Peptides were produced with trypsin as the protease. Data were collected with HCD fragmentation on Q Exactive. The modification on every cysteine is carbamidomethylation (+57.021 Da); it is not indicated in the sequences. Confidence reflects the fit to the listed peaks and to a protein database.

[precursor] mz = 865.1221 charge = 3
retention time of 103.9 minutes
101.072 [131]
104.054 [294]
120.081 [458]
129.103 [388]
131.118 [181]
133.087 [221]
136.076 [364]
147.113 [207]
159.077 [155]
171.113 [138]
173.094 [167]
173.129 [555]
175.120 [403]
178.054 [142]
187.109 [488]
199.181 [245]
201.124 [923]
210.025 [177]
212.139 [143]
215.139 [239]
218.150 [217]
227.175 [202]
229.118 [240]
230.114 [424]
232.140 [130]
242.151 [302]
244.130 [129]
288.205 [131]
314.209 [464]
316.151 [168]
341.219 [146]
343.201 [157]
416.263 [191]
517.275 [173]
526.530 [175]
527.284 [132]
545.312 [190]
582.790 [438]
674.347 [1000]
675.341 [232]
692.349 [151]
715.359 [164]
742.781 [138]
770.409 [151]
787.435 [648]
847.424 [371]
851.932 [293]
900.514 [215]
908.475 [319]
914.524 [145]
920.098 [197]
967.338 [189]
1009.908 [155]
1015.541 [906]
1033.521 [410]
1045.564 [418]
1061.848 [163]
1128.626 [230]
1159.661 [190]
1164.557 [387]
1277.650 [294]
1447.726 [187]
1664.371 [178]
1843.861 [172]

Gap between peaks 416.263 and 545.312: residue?
The separation is 129.049, consistent with glutamate (E) at residue mass 129.043.

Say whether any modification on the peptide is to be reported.
None.

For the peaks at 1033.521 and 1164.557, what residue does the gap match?
The distance between the peaks is 131.036, which fits the residue mass of methionine (M), 131.040.

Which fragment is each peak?
y1 +R 175.12, y2 +I 288.21, y3 +Q 416.26, y4 +E 545.31, y5 +E 674.35, y6 +I 787.44, y7 +L 900.51, y8 +D 1015.54, y9 +I 1128.63, b2 +IQ 242.15, b3 +V 341.22, b9 1033.52, b9^2 517.28, b10 +M 1164.56, b10^2 582.79, b11 +I 1277.65, b15^2 847.42, y4-18 527.28, y6-17 770.41, b13-18 1447.73, int(VT-28) 173.13, int(LI-28) 199.18, int(VT) 201.12, int(IT) 215.14, int(LI) 227.18, int(VE) 229.12, int(SID) 316.15, immonium Q 101.07, immonium M 104.05

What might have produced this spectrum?
1) IQVEHPVTEMITSIDLIEEQIR: 99%